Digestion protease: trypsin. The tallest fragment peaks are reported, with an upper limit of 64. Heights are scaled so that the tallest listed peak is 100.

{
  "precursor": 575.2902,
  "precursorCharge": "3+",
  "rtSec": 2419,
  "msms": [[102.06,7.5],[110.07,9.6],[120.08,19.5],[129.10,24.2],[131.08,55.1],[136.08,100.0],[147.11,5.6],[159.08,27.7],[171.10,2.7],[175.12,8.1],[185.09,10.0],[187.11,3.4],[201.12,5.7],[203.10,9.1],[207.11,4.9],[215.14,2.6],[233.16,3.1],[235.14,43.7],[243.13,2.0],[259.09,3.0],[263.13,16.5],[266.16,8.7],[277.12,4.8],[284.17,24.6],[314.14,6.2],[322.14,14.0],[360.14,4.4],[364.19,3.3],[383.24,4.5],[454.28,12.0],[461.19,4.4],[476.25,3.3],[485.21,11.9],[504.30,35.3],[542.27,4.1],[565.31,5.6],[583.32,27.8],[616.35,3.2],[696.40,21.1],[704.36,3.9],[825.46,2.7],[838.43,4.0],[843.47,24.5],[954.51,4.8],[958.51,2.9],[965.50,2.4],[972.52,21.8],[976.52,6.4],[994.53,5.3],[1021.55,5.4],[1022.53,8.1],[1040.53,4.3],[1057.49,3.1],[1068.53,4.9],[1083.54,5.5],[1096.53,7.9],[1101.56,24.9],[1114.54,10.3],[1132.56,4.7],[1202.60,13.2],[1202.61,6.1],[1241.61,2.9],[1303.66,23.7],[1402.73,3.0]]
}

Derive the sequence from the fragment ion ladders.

The precursor at m/z 575.2902 with charge 3+ has a neutral mass of 1722.849 Da.

y ions: C-terminus first, starting mass water plus a proton (19.018):
y1 147.11: +128.09 = K
y2 284.17: +137.06 = H
y3 383.24: +99.07 = V
y4 454.28: +71.04 = A
y5 583.32: +129.04 = E
y6 696.40: +113.08 = L/I
y7 843.47: +147.07 = F
y8 972.52: +129.05 = E
y9 1101.56: +129.04 = E
y10 1202.60: +101.04 = T
y11 1303.66: +101.06 = T
y12 1402.73: +99.07 = V
Remainder from the last y ion to MH+: 321.13 = an open gap

b series, reading in from the N-terminus, initial value a proton (1.007):
b2 159.08: +158.07 = a mass that would fit A + S, or G + T
b3 322.14: +163.06 = Y

That gives [gap 158.07]YVTTEEFLEAVHK; these steps do not settle the rest. Leu and Ile weigh the same, so both are written L.

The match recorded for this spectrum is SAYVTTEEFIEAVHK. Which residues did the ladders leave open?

Gap 158.07 -> SA (158.069)
Its calculated mass is 1722.846 Da, and the precursor gives 1722.849.

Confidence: very strong
Fragment matches: imm(Y) 136.08, a2 131.08, y5 583.32, b2 159.08, y9 1101.56, y2 284.17, y7 843.47, y11 1303.66, y8 972.52, y6 696.40, imm(F) 120.08, b3 322.14, y10 1202.60, y4 454.28, imm(H) 110.07, int TT 203.10, y2-H2O 266.16, imm(E) 102.06, int VT 201.12, y1 147.11, y5-H2O 565.31, y9-H2O 1083.54, int EF 277.12, y8-H2O 954.51, y3 383.24, int TTEE 461.19, int TEE 360.14, y9-H2O²⁺ 542.27, int YVT 364.19, y12 1402.73, int EE 259.09, y7-H2O 825.46, int IE-CO 215.14, int IE 243.13